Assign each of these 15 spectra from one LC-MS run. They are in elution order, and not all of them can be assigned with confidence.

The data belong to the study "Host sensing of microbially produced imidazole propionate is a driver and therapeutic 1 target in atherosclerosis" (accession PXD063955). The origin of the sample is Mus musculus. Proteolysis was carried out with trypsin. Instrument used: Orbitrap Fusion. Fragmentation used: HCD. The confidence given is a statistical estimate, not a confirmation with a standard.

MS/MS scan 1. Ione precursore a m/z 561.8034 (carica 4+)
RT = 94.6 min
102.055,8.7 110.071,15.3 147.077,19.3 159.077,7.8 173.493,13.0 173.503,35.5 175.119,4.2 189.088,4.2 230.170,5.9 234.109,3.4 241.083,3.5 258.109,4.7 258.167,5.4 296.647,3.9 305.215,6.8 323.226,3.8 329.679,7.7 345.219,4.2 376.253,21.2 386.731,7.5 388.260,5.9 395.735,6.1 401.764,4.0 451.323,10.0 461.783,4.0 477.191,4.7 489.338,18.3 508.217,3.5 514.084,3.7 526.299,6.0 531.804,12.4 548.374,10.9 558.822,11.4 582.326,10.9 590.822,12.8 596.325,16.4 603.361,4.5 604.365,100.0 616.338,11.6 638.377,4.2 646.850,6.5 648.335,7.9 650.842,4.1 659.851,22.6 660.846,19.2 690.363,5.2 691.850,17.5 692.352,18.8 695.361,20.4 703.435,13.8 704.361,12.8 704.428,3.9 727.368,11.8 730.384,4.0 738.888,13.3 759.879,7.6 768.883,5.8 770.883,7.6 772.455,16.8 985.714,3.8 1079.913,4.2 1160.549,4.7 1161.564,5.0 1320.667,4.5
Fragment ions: b3 at 604.37, y9-CH4SO^2 at 659.85, b1 at 376.25, y9^2 iso1 at 692.35, b2 at 489.34, y9^2 at 691.85, b5-H2O at 772.46, b4 at 703.44, y11-CH4SO^2 at 738.89, y7^2 at 590.82, y10^2 at 727.37, y8-CH4SO^2 at 616.34, y7-CH4SO^2 at 558.82, y2 at 548.37, y1 at 451.32, imm. E at 102.06, y8^2 at 648.34, y11^2 at 770.88, whole tag at 305.22, y6^2 at 526.30, y4^2 at 388.26, y5^2 at 461.78
Peptide call: (tmtpro)-ALDVSASDEEM(ox)ARPK(tmtpro) selected as M+1
ID confidence: 99%
Mods: a TMTpro tag on the N-terminus, oxidation on M11 and a TMTpro tag on K15
Elemental formula: C82[13C]14H161N21[15N]4O33S
Observed mass: 2243.184 Da (M+1 peak)
Order not fixed by the main ion series: A12-R13

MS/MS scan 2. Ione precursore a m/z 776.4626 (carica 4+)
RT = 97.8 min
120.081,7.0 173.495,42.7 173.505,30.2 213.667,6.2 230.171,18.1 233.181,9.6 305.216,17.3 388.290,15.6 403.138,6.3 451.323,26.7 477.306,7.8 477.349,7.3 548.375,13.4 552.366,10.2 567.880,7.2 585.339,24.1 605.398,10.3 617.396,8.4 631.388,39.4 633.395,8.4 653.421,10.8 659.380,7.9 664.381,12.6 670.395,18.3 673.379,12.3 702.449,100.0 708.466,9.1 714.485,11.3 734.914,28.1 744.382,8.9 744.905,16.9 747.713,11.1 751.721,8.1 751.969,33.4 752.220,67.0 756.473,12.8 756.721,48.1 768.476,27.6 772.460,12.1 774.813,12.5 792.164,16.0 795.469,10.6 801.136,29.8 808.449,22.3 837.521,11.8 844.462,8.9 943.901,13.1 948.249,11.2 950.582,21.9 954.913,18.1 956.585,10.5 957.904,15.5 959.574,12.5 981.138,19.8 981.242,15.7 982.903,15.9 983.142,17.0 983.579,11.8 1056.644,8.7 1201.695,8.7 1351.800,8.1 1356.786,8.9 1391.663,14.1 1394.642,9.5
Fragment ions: y4 at 702.45, precursor-H3PO4^4 iso1 at 752.22, b3-H3PO4 at 631.39, precursor-H3PO4^4 at 751.97, b14^3 at 801.14, y1 at 451.32, whole tag at 305.22, y15^3 at 792.16, y2 at 548.38, b6-H2O^2 at 664.38, b6^2 at 673.38, internal-PALK(tmtpro) at 714.49, b10-H3PO4^2 at 795.47, y3 at 605.40, y8^2 at 708.47, b10^2 at 844.46, internal-PSK(tmtpro) at 617.40, y5^2 at 567.88
Peptide call: (tmtpro)-RTS(ph)PSK(tmtpro)PSSAPALK(tmtpro)PGPK(tmtpro)
ID confidence: 60%
Competing matches: (tmtpro)-RTSPSK(tmtpro)PS(ph)SAPALK(tmtpro)PGPK(tmtpro) (confidence 10%); (tmtpro)-RTSPS(ph)K(tmtpro)PSSAPALK(tmtpro)PGPK(tmtpro) (confidence 10%); (tmtpro)-RTSPSK(tmtpro)PSS(ph)APALK(tmtpro)PGPK(tmtpro) (confidence 5%)
Same sequence; the site is what is uncertain.
Observed mass: 3101.821 Da

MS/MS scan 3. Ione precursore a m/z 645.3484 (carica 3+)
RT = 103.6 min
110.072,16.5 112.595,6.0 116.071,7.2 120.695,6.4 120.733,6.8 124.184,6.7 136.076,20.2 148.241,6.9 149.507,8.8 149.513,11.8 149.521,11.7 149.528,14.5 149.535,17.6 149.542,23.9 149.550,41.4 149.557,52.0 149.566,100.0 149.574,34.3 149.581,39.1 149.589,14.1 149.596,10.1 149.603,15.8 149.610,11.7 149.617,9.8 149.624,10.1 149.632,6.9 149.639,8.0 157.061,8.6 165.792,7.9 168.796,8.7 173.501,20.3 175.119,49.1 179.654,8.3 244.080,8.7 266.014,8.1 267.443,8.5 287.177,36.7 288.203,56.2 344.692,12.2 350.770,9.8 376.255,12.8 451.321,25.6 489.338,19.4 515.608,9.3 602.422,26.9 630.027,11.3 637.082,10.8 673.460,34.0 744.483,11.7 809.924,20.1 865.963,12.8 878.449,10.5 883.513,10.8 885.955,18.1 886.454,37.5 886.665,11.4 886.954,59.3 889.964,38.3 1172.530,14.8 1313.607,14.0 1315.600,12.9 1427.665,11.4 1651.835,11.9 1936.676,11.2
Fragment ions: y2 at 288.20, y1 at 175.12, y4^2 at 287.18, b4 at 673.46, b3 at 602.42, b2 at 489.34, y9-NH3 at 1172.53, y11-H2O at 1313.61, b1 at 376.26, y5^2 at 344.69, y12-NH3 at 1427.67
Peptide call: (tmtpro)-ALLAANEEEDREIR selected as M+1
ID confidence: 98%
Mods: a TMTpro tag on the N-terminus
Elemental formula: C75[13C]7H138N22[15N]2O29
Observed mass: 1933.023 Da (M+1 peak)
Order not fixed by the main ion series: A5-E9, R11-E12

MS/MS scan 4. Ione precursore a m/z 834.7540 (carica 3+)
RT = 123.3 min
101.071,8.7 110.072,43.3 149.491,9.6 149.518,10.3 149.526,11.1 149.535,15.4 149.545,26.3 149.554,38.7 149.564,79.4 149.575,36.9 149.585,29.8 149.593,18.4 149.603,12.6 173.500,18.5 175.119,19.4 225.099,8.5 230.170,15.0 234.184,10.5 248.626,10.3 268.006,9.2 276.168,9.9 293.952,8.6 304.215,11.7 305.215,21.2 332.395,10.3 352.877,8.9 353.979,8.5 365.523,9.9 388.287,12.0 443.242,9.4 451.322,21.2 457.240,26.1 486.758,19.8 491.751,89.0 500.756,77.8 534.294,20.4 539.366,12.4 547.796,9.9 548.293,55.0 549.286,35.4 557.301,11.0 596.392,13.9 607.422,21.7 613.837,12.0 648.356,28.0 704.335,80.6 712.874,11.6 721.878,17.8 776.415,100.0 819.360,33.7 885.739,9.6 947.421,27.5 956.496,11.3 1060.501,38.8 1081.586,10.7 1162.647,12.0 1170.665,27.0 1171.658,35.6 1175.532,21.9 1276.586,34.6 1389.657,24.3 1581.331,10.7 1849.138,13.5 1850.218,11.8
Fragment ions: b4 at 776.42, b6-H2O^2 at 491.75, y6 at 704.34, b6^2 at 500.76, b7-H2O^2 at 548.29, imm. H at 110.07, y9 at 1060.50, b2 at 549.29, y11 at 1276.59, y7 at 819.36, b3 at 648.36, y8 at 947.42, b5^2 at 457.24, y12 at 1389.66, y10 at 1175.53, whole tag at 305.22, y1 at 175.12, b10^2 at 721.88, b8^2 at 613.84, b10-H2O^2 at 712.87, b7^2 at 557.30, y2 at 276.17, imm. Q at 101.07, internal-HS at 225.10
Peptide call: (tmtpro)-EDVQHSIITDLQN(deam)GNEQTR
ID confidence: 99%
Mods: a TMTpro tag on the N-terminus and deamidation on N13
Elemental formula: C97[13C]7H169N29[15N]2O40
Observed mass: 2501.240 Da
Order not fixed by the main ion series: E1-D2, G14-Q17

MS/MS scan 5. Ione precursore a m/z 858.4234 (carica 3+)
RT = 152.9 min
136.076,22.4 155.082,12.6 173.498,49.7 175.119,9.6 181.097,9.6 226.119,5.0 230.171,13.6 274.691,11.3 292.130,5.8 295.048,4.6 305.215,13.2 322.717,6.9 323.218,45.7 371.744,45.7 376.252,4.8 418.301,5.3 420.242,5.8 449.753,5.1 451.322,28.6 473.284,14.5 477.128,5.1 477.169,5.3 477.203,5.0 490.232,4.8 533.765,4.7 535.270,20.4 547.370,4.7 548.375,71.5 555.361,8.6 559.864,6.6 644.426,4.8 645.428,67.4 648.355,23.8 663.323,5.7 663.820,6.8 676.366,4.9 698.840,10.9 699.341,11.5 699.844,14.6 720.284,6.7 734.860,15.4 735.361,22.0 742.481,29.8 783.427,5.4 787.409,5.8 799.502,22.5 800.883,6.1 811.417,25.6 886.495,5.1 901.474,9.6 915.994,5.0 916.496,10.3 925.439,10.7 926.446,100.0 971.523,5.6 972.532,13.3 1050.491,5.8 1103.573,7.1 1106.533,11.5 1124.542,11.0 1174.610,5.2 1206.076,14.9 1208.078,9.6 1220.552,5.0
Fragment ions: b5 at 926.45, y2 at 548.38, y3 at 645.43, y3^2 at 323.22, y4^2 at 371.74, y4 at 742.48, y1 at 451.32, b4 at 811.42, b3 at 648.36, y5 at 799.50, imm. Y at 136.08, b2 at 535.27, whole tag at 305.22, internal-GP at 155.08, b7-H2O at 1106.53, y2^2 at 274.69, b7 at 1124.54, internal-PTYQDD at 720.28, internal-YQ at 292.13, b1 at 420.24, a4 at 783.43, internal-YDPT at 477.20, internal-PTYQ at 490.23
Peptide call: (tmtpro)-DDLYDPTYQDDEGPPPK(tmtpro)
ID confidence: 70%
Competing matches: (tmtpro)-DDLYDPSYQDEEGPPPK(tmtpro) (confidence 30%)
Different peptides fit this precursor.
Observed mass: 2572.248 Da

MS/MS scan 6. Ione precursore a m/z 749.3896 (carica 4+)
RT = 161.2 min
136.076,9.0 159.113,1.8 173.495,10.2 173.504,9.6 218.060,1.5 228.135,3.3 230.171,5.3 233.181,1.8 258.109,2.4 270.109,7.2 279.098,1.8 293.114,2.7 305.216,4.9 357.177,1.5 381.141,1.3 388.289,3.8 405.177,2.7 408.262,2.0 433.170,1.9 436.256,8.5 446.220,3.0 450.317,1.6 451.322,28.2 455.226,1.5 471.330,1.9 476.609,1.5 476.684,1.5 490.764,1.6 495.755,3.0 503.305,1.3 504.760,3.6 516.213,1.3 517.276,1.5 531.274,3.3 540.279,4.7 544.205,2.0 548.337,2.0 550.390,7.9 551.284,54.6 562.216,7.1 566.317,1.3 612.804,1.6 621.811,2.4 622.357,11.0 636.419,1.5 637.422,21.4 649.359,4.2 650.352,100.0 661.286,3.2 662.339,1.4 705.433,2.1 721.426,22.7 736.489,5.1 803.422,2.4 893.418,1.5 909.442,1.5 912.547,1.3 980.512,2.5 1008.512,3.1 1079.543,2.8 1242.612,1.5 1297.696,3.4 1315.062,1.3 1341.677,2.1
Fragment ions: y1 at 451.32, y3 at 637.42, imm. Y at 136.08, y2 at 550.39, internal-PGD at 270.11, internal-PGDYE at 562.22, y4 at 736.49, whole tag at 305.22, b8^2 at 540.28, y9^2 at 649.36, b7^2 at 504.76, y9 at 1297.70, b8-H2O^2 at 531.27, internal-GVA at 228.14, internal-PGDYEV at 661.29, b7 at 1008.51, b7-H2O^2 at 495.76, b6-H2O^2 at 446.22, b8 at 1079.54, a7 at 980.51, b9^2 at 621.81, b10 at 1341.68, b2 at 548.34, internal-PGDY at 433.17, b9-H2O^2 at 612.80, internal-VQE at 357.18, b6 at 909.44, b9 at 1242.61, b6^2 at 455.23, b10-H2O^2 at 662.34
Peptide call: K(tmtpro)DGSC(cam)GVAYVVQEPGDYEVSVK(tmtpro)
ID confidence: 90%
Competing matches: (tmtpro)-KDGSC(cam)GVAYVVQEPGDYEVSVK(tmtpro) (confidence 10%)
Same sequence; the site is what is uncertain.
Mods: a TMTpro tag on K1, carbamidomethylation on C5 and a TMTpro tag on K22
Elemental formula: C119[13C]14H210N28[15N]4O43S
Observed mass: 2993.529 Da
Order not fixed by the main ion series: K1-D2, G3-G6, V11-E13, P14-E18

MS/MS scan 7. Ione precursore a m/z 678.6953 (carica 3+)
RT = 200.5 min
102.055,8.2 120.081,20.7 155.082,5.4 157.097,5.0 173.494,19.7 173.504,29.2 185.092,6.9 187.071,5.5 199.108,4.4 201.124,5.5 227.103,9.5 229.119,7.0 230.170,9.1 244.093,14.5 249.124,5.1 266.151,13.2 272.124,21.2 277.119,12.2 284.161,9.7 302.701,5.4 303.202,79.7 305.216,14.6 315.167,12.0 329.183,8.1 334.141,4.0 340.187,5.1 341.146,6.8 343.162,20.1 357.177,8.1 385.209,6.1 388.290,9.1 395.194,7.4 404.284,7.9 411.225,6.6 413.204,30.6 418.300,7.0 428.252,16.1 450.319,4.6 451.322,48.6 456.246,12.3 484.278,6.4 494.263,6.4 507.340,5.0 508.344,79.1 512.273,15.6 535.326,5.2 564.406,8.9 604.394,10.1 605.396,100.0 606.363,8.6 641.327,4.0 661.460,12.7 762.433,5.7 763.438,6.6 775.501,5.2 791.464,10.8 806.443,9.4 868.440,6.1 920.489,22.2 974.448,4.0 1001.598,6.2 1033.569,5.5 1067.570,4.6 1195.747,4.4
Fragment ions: y3 at 605.40, y3^2 at 303.20, y2 at 508.34, y1 at 451.32, internal-PSVE at 413.20, b3 at 272.12, imm. F at 120.08, b4 at 343.16, a5 at 428.25, internal-PSVEV at 512.27, whole tag at 305.22, internal-GDA at 244.09, internal-PSV-H2O at 266.15, b5 at 456.25, internal-FE at 277.12, a4 at 315.17, y5 at 791.46, internal-PSV at 284.16, internal-EP at 227.10, imm. E at 102.06, internal-GDAI at 357.18, internal-VE at 229.12, internal-PS at 185.09, internal-GEPG at 341.15, b9 at 868.44, internal-VE-CO at 201.12, internal-DA at 187.07, internal-PG at 155.08, internal-FE-CO at 249.12, b2 at 157.10, y7 at 1067.57, internal-EP-CO at 199.11, internal-FEG at 334.14
Peptide call: VGDAIPSVEVFEGEPGK(tmtpro)
ID confidence: 99%
Mods: a TMTpro tag on K17
Elemental formula: C85[13C]7H145N19[15N]2O30
Observed mass: 2033.064 Da
Order not fixed by the main ion series: V1-G2, P6-E9, F11-E12, G13-E14

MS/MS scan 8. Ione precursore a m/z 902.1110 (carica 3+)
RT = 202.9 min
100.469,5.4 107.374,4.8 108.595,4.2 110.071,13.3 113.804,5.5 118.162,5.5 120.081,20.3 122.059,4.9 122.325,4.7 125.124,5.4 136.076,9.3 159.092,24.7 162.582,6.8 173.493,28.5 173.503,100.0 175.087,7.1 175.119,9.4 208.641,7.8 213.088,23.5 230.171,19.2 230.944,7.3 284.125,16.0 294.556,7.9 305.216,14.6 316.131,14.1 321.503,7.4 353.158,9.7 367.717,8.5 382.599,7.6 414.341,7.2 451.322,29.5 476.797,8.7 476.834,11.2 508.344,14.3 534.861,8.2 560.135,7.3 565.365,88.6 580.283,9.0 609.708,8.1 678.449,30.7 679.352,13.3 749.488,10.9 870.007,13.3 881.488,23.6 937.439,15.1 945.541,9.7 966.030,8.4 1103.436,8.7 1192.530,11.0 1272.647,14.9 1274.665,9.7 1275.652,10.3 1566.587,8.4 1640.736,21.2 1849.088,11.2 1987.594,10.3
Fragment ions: y3 at 565.37, y4 at 678.45, y1 at 451.32, imm. W at 159.09, b15 at 1640.74, imm. F at 120.08, internal-PDA at 284.13, b8 at 937.44, whole tag at 305.22, y2 at 508.34, imm. H at 110.07, b6 at 679.35, b11-H2O at 1192.53, y5 at 749.49, b3 at 353.16, b5 at 580.28
Peptide call: SQHVQVEEGSEPDAFWEALGGK(tmtpro)
ID confidence: 90%
Mods: a TMTpro tag on K22
Elemental formula: C113[13C]7H179N29[15N]2O40
Observed mass: 2703.311 Da
Order not fixed by the main ion series: S1-H3, V4-Q5, G9-F15, W16-E17

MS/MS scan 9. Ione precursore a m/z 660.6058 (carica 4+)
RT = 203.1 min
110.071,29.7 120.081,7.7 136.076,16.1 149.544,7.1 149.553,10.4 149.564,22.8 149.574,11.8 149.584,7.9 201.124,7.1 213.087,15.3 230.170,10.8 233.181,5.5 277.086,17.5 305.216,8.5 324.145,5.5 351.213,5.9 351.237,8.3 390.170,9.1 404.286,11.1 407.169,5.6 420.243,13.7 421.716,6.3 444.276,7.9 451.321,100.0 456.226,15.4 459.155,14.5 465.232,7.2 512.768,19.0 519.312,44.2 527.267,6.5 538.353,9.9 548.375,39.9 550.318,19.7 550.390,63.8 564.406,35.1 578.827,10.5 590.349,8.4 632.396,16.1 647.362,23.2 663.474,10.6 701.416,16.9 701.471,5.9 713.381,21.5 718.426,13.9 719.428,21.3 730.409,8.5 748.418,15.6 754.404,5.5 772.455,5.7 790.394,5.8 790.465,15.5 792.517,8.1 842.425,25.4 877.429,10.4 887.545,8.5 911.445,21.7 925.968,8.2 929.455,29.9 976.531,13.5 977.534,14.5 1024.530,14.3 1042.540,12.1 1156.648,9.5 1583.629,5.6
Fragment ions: y1 at 451.32, y6-H2O^2 at 519.31, y2 at 548.38, imm. H at 110.07, imm. Y at 136.08, b5 at 748.42, b7 iso1 at 977.53, b1 at 420.24, b7 at 976.53, b5-H2O at 730.41, whole tag at 305.22, b3 at 590.35
Peptide call: (tmtpro)-DLGGTLDLYDTDEHLQPK(tmtpro) selected as M+1
ID confidence: 90%
Mods: a TMTpro tag on the N-terminus and a TMTpro tag on K18
Elemental formula: C104[13C]14H186N24[15N]4O39
Observed mass: 2638.394 Da (M+1 peak)
Order not fixed by the main ion series: L2-G3, G4-T5, L6-D7, L8-Q16

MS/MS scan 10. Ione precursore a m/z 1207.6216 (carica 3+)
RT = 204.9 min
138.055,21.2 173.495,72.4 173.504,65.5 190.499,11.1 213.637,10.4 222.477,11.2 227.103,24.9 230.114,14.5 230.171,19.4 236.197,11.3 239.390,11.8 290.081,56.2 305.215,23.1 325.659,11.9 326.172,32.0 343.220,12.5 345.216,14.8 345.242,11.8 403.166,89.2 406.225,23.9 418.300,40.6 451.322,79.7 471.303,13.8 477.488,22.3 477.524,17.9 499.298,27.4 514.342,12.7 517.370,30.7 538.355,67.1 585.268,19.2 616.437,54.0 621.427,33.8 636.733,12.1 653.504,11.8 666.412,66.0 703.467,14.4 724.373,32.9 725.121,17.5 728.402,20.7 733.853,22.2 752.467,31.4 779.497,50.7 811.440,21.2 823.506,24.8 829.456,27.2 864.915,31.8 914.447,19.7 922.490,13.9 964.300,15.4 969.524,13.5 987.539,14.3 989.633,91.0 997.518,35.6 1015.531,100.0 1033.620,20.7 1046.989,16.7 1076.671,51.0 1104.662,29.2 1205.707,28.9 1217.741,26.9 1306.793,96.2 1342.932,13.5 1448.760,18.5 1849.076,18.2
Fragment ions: b6 at 1015.53, y6 at 989.63, y1 at 451.32, y2 at 538.36, y3 at 666.41, y7 at 1076.67, y4 at 779.50, b6-H2O at 997.52, internal-PEV at 326.17, b13^2 at 864.92, y8 at 1205.71, b2 at 499.30, b5 at 829.46, b5-H2O^2 at 406.23, whole tag at 305.22, b5-H2O at 811.44, b4 at 728.40, b14^2 at 914.45, internal-PEVMQ at 585.27, a6 at 987.54, a2 at 471.30
Peptide call: (tmtpro)-GHTQTWPDTSSPEVMQTQVESPLLQSK(tmtpro) selected as M+1
ID confidence: 70%
Competing matches: (tmtpro)-GHTQTWPDTSSPEVMQ(deam)TQVESPLLQSK(tmtpro) (confidence 15%); (tmtpro)-GHTQTWPDTSSPEVMQTQ(deam)VESPLLQSK(tmtpro) (confidence 10%)
A deamidated peptide is hard to tell from a heavier isotope of the unmodified one.
Observed mass: 3619.843 Da (M+1 peak)

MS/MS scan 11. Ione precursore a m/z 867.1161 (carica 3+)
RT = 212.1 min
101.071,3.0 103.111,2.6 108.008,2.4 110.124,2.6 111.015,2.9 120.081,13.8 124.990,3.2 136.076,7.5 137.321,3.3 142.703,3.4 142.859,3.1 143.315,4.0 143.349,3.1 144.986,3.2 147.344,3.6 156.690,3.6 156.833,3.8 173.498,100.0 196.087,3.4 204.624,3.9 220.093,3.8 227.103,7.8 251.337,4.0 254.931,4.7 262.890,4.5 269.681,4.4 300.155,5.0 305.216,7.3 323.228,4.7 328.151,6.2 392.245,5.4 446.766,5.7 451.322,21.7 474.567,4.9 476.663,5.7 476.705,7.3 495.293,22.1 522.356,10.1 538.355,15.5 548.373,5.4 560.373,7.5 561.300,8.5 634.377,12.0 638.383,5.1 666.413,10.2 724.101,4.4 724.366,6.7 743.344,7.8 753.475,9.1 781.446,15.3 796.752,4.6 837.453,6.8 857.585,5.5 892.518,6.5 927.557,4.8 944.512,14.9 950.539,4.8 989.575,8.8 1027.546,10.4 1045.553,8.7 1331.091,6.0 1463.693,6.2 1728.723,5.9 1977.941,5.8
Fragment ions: y1 at 451.32, y2 at 538.36, b4 at 781.45, b5 at 944.51, imm. F at 120.08, b3 at 634.38, b6-H2O at 1027.55, y3 at 666.41, b6 at 1045.55, imm. Y at 136.08, whole tag at 305.22, b1 at 392.25, y2^2 at 269.68, imm. Q at 101.07
Peptide call: (tmtpro)-SELFYTLN(deam)GSSVDSQQSK(tmtpro)
ID confidence: 80%
Observed mass: 2598.326 Da

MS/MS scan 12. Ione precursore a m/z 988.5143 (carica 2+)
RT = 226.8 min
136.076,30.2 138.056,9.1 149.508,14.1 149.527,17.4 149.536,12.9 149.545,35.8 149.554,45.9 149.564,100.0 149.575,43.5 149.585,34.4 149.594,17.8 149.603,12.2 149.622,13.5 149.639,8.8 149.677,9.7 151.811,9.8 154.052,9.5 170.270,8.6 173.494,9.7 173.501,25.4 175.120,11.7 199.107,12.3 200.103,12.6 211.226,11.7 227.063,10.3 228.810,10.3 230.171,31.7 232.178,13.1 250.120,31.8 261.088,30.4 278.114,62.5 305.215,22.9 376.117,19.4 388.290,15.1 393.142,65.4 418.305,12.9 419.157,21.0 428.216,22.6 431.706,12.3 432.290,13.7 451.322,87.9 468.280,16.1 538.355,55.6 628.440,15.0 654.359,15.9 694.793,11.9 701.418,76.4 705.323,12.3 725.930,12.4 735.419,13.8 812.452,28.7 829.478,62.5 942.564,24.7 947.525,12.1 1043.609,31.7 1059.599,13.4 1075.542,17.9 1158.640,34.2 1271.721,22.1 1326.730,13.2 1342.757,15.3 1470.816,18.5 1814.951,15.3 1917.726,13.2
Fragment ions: y1 at 451.32, y3 at 701.42, b3 at 393.14, b2 at 278.11, y4 at 829.48, y2 at 538.36, y7 at 1158.64, a2 at 250.12, y6 at 1043.61, b2-NH3 at 261.09, imm. Y at 136.08, y4-NH3 at 812.45, y5 at 942.56, whole tag at 305.22, y8 at 1271.72, b3-NH3 at 376.12, y11 at 1470.82, y9 at 1342.76, internal-GAA at 200.10, b7 at 705.32
Peptide call: NYDIGAALDTIQYSK(tmtpro)
ID confidence: 99%
Mods: a TMTpro tag on K15
Elemental formula: C82[13C]7H139N19[15N]2O29
Observed mass: 1975.014 Da
Order not fixed by the main ion series: N1-Y2, G5-A6

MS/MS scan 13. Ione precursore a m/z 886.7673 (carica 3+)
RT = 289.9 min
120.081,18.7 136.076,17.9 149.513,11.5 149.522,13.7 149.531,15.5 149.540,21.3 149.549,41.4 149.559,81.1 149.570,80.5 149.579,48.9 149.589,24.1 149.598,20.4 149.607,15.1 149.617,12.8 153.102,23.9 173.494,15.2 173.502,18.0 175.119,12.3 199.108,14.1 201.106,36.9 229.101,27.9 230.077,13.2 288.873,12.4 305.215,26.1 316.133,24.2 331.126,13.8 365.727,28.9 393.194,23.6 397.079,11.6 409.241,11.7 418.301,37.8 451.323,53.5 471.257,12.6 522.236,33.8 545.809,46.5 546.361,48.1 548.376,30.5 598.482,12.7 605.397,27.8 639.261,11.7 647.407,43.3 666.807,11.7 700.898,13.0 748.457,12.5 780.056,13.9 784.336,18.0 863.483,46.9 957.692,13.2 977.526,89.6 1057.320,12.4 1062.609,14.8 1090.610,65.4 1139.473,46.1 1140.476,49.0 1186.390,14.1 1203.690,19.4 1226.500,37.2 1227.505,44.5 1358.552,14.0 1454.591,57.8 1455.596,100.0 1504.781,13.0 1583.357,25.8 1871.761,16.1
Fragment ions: y12 iso1 at 1455.60, b6 at 977.53, b7 at 1090.61, y12 at 1454.59, y9 iso1 at 1140.48, b2 at 546.36, b5 at 863.48, y9 at 1139.47, y10 iso1 at 1227.51, b3 at 647.41, b1 at 418.30, y10 at 1226.50, y4 at 522.24, whole tag at 305.22, internal-PMS at 316.13, y3 at 393.19, b8 at 1203.69, imm. F at 120.08, y6 at 784.34, a7 at 1062.61, internal-TDN at 331.13, b4 at 748.46, y1 at 175.12
Peptide call: (tmtpro)-LQTTDNLLPMSPEEFDEMSR selected as M+1
ID confidence: 99%
Mods: a TMTpro tag on the N-terminus
Elemental formula: C107[13C]7H182N26[15N]2O40S2
Observed mass: 2657.280 Da (M+1 peak)
Order not fixed by the main ion series: P9-M10, P12-E14, F15-D16, M18-S19

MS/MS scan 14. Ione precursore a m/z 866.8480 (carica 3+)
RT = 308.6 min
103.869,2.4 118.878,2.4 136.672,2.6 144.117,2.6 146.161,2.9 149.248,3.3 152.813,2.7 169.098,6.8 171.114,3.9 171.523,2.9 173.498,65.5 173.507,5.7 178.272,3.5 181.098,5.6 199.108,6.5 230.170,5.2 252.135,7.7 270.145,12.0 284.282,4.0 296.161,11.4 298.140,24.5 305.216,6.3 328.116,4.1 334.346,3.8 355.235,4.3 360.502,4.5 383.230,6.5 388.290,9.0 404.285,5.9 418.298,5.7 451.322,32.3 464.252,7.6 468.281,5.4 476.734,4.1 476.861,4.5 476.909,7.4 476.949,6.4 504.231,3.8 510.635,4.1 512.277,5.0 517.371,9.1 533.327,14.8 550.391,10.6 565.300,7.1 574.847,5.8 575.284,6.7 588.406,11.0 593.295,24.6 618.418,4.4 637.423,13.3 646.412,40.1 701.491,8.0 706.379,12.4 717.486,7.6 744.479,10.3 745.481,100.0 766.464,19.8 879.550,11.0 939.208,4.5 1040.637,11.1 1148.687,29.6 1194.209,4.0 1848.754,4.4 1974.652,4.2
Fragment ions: b4 at 745.48, b3 at 646.41, y1 at 451.32, y8 at 1148.69, internal-PPTPAE at 593.30, internal-PAE at 298.14, y4 at 766.46, b2 at 533.33, y3 at 637.42, internal-TPA at 270.15, internal-PPT at 296.16, b7 at 1040.64, y5 at 879.55, y2 at 550.39, internal-TPA-H2O at 252.14, internal-PPTPA at 464.25, a4 at 717.49, internal-PA at 169.10, internal-PT at 199.11, internal-IPTA at 383.23, whole tag at 305.22, b1 at 404.29, y8^2 at 574.85, internal-PT-H2O at 181.10, internal-PTAIQ(deam) at 512.28, a3 at 618.42, internal-PT-CO at 171.11
Peptide call: (tmtpro)-VELVPPTPAEIPTAIQ(deam)SVK(tmtpro)
ID confidence: 99%
Mods: a TMTpro tag on the N-terminus, deamidation on Q16 and a TMTpro tag on K19
Elemental formula: C107[13C]14H202N22[15N]4O35
Observed mass: 2597.522 Da
Order not fixed by the main ion series: P5-T7, P8-I11, P12-A14

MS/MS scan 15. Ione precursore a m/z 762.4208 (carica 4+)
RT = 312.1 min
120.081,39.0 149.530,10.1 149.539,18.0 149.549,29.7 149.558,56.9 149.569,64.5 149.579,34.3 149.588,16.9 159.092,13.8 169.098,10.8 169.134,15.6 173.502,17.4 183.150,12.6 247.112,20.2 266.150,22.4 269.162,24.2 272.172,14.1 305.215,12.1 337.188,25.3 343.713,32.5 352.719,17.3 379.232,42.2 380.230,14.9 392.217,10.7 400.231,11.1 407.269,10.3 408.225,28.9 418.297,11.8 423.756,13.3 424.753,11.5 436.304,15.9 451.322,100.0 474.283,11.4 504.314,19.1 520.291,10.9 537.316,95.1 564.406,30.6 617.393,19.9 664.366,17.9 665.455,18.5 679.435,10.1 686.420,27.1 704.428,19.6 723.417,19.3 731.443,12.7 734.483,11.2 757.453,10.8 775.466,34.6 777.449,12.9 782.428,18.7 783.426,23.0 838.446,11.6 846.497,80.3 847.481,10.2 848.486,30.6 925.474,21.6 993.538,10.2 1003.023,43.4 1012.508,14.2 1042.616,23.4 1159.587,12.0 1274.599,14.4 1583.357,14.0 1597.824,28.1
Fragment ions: y5 at 537.32, b7 at 846.50, y20^2 at 1003.02, imm. F at 120.08, b6 at 775.47, internal-PPAAA at 408.23, y15 at 1597.82, b5-H2O at 686.42, internal-PPAA at 337.19, y5^2 at 269.16, b9 at 1042.62, internal-PPA at 266.15, y9 at 925.47, b4 at 617.39, b5 at 704.43, y7 at 723.42, b3 at 504.31, y12 at 1274.60, y10 at 1012.51, y2 at 272.17, whole tag at 305.22, y11 at 1159.59, y8 at 838.45, y5-NH3 at 520.29, b6-H2O at 757.45
Peptide call: (tmtpro)-AAGLSAAPVPPAAAPLLDFSSDSVPPAPR
ID confidence: 99%
Mods: a TMTpro tag on the N-terminus
Elemental formula: C132[13C]7H221N33[15N]2O41
Observed mass: 3045.654 Da
Order not fixed by the main ion series: A1-G3, P8-V9, P10-A14, P15-L17, S23-V24, P25-A27, P28-R29